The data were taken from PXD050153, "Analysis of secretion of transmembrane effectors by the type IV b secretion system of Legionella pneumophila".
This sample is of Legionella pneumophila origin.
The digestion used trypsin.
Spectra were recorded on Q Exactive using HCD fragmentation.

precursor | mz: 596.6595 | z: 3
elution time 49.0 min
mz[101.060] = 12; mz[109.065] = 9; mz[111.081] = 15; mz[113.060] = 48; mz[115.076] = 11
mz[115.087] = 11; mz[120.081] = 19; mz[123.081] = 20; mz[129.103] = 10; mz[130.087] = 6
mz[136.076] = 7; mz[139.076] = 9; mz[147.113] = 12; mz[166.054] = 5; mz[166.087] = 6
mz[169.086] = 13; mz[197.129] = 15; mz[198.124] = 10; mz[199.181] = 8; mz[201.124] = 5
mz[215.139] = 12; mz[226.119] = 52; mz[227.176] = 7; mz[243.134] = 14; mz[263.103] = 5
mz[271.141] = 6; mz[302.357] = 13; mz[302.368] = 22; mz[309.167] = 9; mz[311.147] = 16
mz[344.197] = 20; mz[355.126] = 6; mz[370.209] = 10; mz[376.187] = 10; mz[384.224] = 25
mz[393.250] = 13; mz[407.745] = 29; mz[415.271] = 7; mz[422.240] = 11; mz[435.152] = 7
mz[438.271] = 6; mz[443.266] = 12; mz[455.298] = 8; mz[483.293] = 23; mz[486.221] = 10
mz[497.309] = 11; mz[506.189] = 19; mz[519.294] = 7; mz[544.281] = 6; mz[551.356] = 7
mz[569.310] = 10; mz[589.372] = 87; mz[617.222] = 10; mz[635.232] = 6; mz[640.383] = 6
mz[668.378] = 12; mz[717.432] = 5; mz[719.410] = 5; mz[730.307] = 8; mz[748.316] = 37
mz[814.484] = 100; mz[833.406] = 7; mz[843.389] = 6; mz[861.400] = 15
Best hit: IEAGDFDLLPQPVFVK
Chance of being right: 0.99
Could also be: none in contention
PTMs: none; Molecular formula: C85H130N18O24; Monoisotopic mass: 1786.9505 Da; Mass error: +3.4 ppm; Intensity explained: 50%; Precursor neutral mass: 1786.957 Da; Termini: one end was not made by the enzyme; Residues the ladder does not order: I1-E2, A3-D5, F6-D7, P12-V13, F14-V15
Ions assigned:
y7 814.484
y5 589.372
b7 748.316
y7²⁺ 407.745
int PVF 344.197
imm F 120.081
b8 861.400
y3²⁺ 197.129
b2 243.134
y3 393.250
int PVFV 443.266
y1 147.113
int PQPVFV 668.378
a2 215.139
int PQPV 422.240
y1-H2O 129.103
int PQPVF 569.310
b5 486.221
int FDL 376.187
b7-H2O 730.307
a8 833.406
int GDFD 435.152
y1-NH3 130.087
b8-H2O 843.389
y6 717.432